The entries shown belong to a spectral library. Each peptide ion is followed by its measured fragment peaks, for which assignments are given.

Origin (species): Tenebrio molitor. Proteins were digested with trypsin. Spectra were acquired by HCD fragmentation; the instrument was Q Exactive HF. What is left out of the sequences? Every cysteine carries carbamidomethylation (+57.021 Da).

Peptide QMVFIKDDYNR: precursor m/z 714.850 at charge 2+
• 110.0716 — 15
• 117.1027 — 10
• 120.0809 — 56 [Imm-F]
• 129.1023 — 54
• 130.0863 — 23
• 133.0430 — 35
• 136.0756 — 23 [Imm-Y]
• 147.0765 — 12
• 147.1126 — 39
• 167.0811 — 26
• 175.0710 — 21
• 175.1188 — 28 [y1]
• 178.0522 — 10
• 178.0647 — 9
• 184.1079 — 33
• 214.1006 — 25
• 232.1110 — 41 [a2]
• 233.1645 — 13
• 242.0950 — 35 [b2-H2O]
• 243.0780 — 12 [b2-NH3]
• 246.1808 — 16
• 247.1431 — 12 [internal VF]
• 256.1290 — 40
• 260.1060 — 57 [b2]
• 274.1410 — 10
• 289.0963 — 21
• 307.1420 — 11
• 314.1520 — 11
• 341.1642 — 25 [b3-H2O]
• 342.1480 — 37 [b3-NH3]
• 343.1573 — 9
• 359.1737 — 35 [b3]
• 377.2224 — 20
• 390.1443 — 9
• 405.6899 — 12 [y6 2+]
• 452.2251 — 53 [y3]
• 461.2232 — 10
• 488.2282 — 14 [b4-H2O]
• 489.2170 — 18 [b4-NH3]
• 490.2022 — 8
• 492.2503 — 19
• 535.7660 — 15 [y8 2+]
• 567.2505 — 46 [y4]
• 569.2435 — 12
• 577.7497 — 9
• 585.3027 — 15 [y9 2+]
• 601.2335 — 8
• 605.3340 — 13
• 682.2776 — 55 [y5]
• 705.8434 — 36 [precursor-H2O 2+]
• 706.3403 — 52 [precursor-NH3 2+]
• 765.3626 — 25
• 793.3414 — 9 [y6-NH3]
• 810.3737 — 100 [y6]
• 866.4116 — 53
• 923.4567 — 62 [y7]
• 960.4645 — 9
• 976.4594 — 9
• 977.4463 — 24
• 994.4703 — 24
• 1070.5254 — 88 [y8]
• 1137.5024 — 9
• 1154.4984 — 40
• 1169.5935 — 57 [y9]
Posterior probability: 99%

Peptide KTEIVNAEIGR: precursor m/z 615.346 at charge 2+
• 110.0717 — 8
• 120.0810 — 18
• 129.1024 — 100
• 130.0865 — 24
• 136.0757 — 46
• 143.1186 — 9
• 147.1128 — 38
• 167.0926 — 5
• 171.1137 — 8
• 175.1192 — 20 [y1]
• 186.1235 — 6
• 201.0482 — 11
• 201.0708 — 8
• 201.1231 — 5
• 204.1344 — 6
• 226.1204 — 6
• 229.1188 — 12
• 230.1495 — 5 [b2]
• 243.1324 — 9
• 244.1303 — 5
• 245.1289 — 9
• 254.1493 — 5
• 257.1243 — 28
• 260.1971 — 14
• 272.1595 — 6
• 310.1760 — 19
• 339.2039 — 6
• 345.2236 — 6 [y3]
• 355.1615 — 6
• 356.1912 — 25
• 359.2640 — 6
• 360.1546 — 5
• 457.2462 — 6 [y4-NH3]
• 528.2758 — 10 [y5-NH3]
• 529.7637 — 8
• 545.3090 — 6 [y5]
• 549.2650 — 9
• 558.2713 — 10
• 563.2565 — 10
• 572.3730 — 13
• 597.2856 — 7
• 605.8091 — 6
• 606.3203 — 8
• 606.8256 — 12 [precursor-NH3 2+]
• 643.3078 — 5
• 659.3478 — 19 [y6]
• 701.3404 — 5
• 715.3058 — 7
• 758.4372 — 23
• 772.3917 — 7
• 774.3525 — 12
• 775.3462 — 5
• 853.4037 — 5
• 871.5048 — 15 [y8]
• 872.4968 — 6
• 886.4300 — 11
• 887.4335 — 12
• 901.4507 — 5
• 907.5123 — 5
• 919.4586 — 8
• 957.4761 — 7
• 964.5402 — 6
• 1000.5410 — 28 [y9]
• 1101.5885 — 32 [y10]
Posterior probability: 99%

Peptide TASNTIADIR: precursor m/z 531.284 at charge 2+
• 110.0711 — 3
• 129.0661 — 8
• 129.1024 — 11
• 130.0864 — 5
• 133.0431 — 8
• 136.0751 — 4
• 145.0971 — 69 [a2]
• 147.1127 — 9
• 159.0756 — 3 [internal AS]
• 173.0921 — 42 [b2]
• 173.1270 — 3
• 175.1189 — 21 [y1]
• 182.1277 — 3
• 183.1127 — 11
• 197.1269 — 3
• 200.1395 — 12
• 201.1225 — 3 [internal DI-CO]
• 202.0826 — 8 [internal SN]
• 211.1066 — 3
• 212.1014 — 3
• 216.0976 — 4 [internal NT]
• 228.1330 — 3
• 229.1172 — 3 [internal DI]
• 234.1445 — 9
• 240.0980 — 12
• 242.1122 — 4 [b3-H2O]
• 258.1063 — 3
• 260.1249 — 4 [b3]
• 271.1747 — 3 [y2-NH3]
• 285.1196 — 6 [internal SNT-H2O]
• 287.1339 — 3
• 288.2027 — 100 [y2]
• 302.5721 — 5
• 303.1295 — 5 [internal SNT]
• 303.2041 — 5
• 311.1710 — 3
• 347.2288 — 5
• 356.1534 — 3 [b4-H2O]
• 358.1605 — 6
• 403.2296 — 8 [y3]
• 416.2834 — 4
• 457.2261 — 4
• 474.2675 — 25 [y4]
• 514.2603 — 5
• 521.2582 — 3
• 521.7607 — 3
• 575.3327 — 4
• 587.3509 — 23 [y5]
• 670.3776 — 4
• 688.3994 — 21 [y6]
• 704.3793 — 7
• 712.4145 — 5
• 713.4131 — 10
• 714.4020 — 3
• 785.4245 — 5
• 802.4420 — 14 [y7]
• 804.4320 — 4
• 832.3971 — 11
• 871.4603 — 6 [y8-H2O]
• 872.4488 — 10 [y8-NH3]
• 873.4328 — 4
• 889.4736 — 49 [y8]
• 891.4566 — 4
• 960.4945 — 3
Posterior probability: 99%

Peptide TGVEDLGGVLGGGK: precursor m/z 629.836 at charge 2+
• 110.0716 — 33
• 120.0810 — 100
• 129.1024 — 95 [y1-H2O]
• 130.0863 — 22 [y1-NH3]
• 131.0813 — 19 [a2]
• 136.0758 — 61
• 141.1023 — 11
• 143.1180 — 21
• 147.1128 — 34 [y1]
• 157.0971 — 11
• 157.1337 — 13
• 158.0922 — 13
• 159.0769 — 60 [b2]
• 169.0971 — 12
• 171.0764 — 13
• 171.1127 — 23
• 171.1491 — 14
• 173.1278 — 12
• 175.1191 — 68
• 185.1284 — 13
• 185.1653 — 16
• 199.1800 — 19
• 200.8220 — 30
• 201.1232 — 32
• 204.1345 — 11 [y2]
• 213.1235 — 14
• 217.0812 — 21
• 226.1181 — 13
• 229.1175 — 16
• 240.1338 — 12 [b3-H2O]
• 258.1448 — 39 [b3]
• 261.1556 — 18 [y3]
• 272.1684 — 11
• 284.1959 — 16
• 288.1176 — 15
• 318.1770 — 51 [y4]
• 343.1607 — 15 [internal DLGG]
• 344.1466 — 11 [internal VED]
• 387.1877 — 11 [b4]
• 431.2636 — 41 [y5]
• 484.2062 — 11 [b5-H2O]
• 501.3163 — 31
• 578.7438 — 32
• 587.3590 — 18 [y7]
• 599.7518 — 16
• 600.7532 — 19
• 608.7610 — 69
• 609.2706 — 11
• 612.3519 — 20
• 621.7643 — 12
• 644.3743 — 93 [y8]
• 733.3893 — 14
• 747.4017 — 12
• 757.4615 — 39 [y9]
• 758.4492 — 11
• 773.4304 — 12
• 860.4595 — 36
• 872.4872 — 54 [y10]
• 918.4708 — 21
• 983.5043 — 12
• 984.4791 — 11
• 1001.5284 — 53 [y11]
• 1065.5240 — 12
• 1222.5879 — 19
Posterior probability: 99%

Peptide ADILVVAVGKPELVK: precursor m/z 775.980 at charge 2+
• 110.0717 — 40
• 115.0866 — 14
• 120.0811 — 67
• 127.0867 — 10
• 129.1025 — 74 [y1-H2O]
• 130.0650 — 15
• 130.0868 — 23 [y1-NH3]
• 133.0428 — 10
• 136.0758 — 75
• 143.1181 — 18
• 147.1129 — 49 [y1]
• 159.0915 — 30
• 171.1488 — 12
• 175.1192 — 28
• 185.1649 — 13
• 186.1236 — 21
• 187.1074 — 10
• 199.1798 — 17
• 200.1395 — 12
• 201.1243 — 16
• 213.1599 — 15
• 214.1185 — 11
• 226.1187 — 53
• 227.1757 — 18
• 228.1343 — 24 [internal AVG]
• 235.1429 — 13
• 243.1076 — 11
• 244.1655 — 13
• 249.1597 — 11
• 250.1184 — 19
• 263.1385 — 11
• 272.1676 — 21
• 286.1399 — 12
• 300.1555 — 100 [b3]
• 302.5657 — 12
• 340.1896 — 15 [internal PEL]
• 358.2088 — 10
• 385.2508 — 17
• 399.2234 — 20
• 413.2400 — 69 [b4]
• 472.2909 — 12
• 484.3068 — 11
• 498.2935 — 12
• 512.3088 — 45 [b5]
• 583.3489 — 10
• 585.3628 — 65 [y5]
• 611.3751 — 12 [b6]
• 624.3763 — 18
• 697.3608 — 12
• 770.4843 — 52 [y7]
• 790.4238 — 26
• 794.4817 — 15
• 836.3895 — 15
• 869.5530 — 35 [y8]
• 935.4590 — 15
• 940.5858 — 78 [y9]
• 1004.5366 — 12
• 1005.5416 — 13
• 1009.5160 — 11
• 1039.6555 — 77 [y10]
• 1138.7260 — 33 [y11]
• 1139.7488 — 17
• 1167.6082 — 23
• 1169.5990 — 11
Posterior probability: 99%

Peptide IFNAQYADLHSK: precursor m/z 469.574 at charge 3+
• 110.0717 — 28 [Imm-H]
• 120.0811 — 100 [Imm-F]
• 126.0552 — 8
• 129.1025 — 67 [y1-H2O]
• 130.0867 — 22 [y1-NH3]
• 131.0816 — 20
• 136.0758 — 69 [Imm-Y]
• 138.0553 — 8
• 141.0660 — 9
• 143.1179 — 34
• 147.1128 — 33 [y1]
• 155.0813 — 12
• 157.1337 — 11
• 158.0927 — 21 [internal NA-CO]
• 159.0762 — 16
• 171.1129 — 10
• 173.0923 — 10
• 175.0898 — 12
• 175.1189 — 23
• 183.0764 — 8
• 186.0888 — 12 [internal NA]
• 197.1282 — 7
• 200.1028 — 8 [internal AQ]
• 200.7243 — 24
• 201.1233 — 19 [internal DL-CO]
• 203.0848 — 11
• 217.0974 — 8
• 229.1181 — 13 [internal DL]
• 233.1650 — 36 [a2]
• 234.1443 — 12 [y2]
• 244.1650 — 10
• 245.0921 — 7
• 260.1971 — 11
• 261.1600 — 13 [b2]
• 262.1178 — 18 [internal FN]
• 314.1448 — 10 [internal NAQ]
• 333.1552 — 13 [internal FNA]
• 371.2042 — 18 [y3]
• 375.2031 — 10 [b3]
• 448.2526 — 14
• 459.2692 — 8
• 472.7329 — 8 [y8-NH3 2+]
• 484.2892 — 18 [y4]
• 510.2937 — 14
• 551.2965 — 16
• 588.3569 — 12
• 599.3150 — 17 [y5]
• 600.3004 — 8
• 603.3441 — 10
• 622.3284 — 14
• 625.3187 — 31
• 666.3209 — 28
• 670.3538 — 22 [y6]
• 696.3661 — 7
• 735.4173 — 15
• 738.4124 — 7
• 751.4059 — 7
• 766.4124 — 8
• 767.4268 — 13
• 779.4052 — 19
• 806.4521 — 9
• 833.4152 — 33 [y7]
• 944.4440 — 12 [y8-NH3]
• 1032.5049 — 7 [y9]
Posterior probability: 99%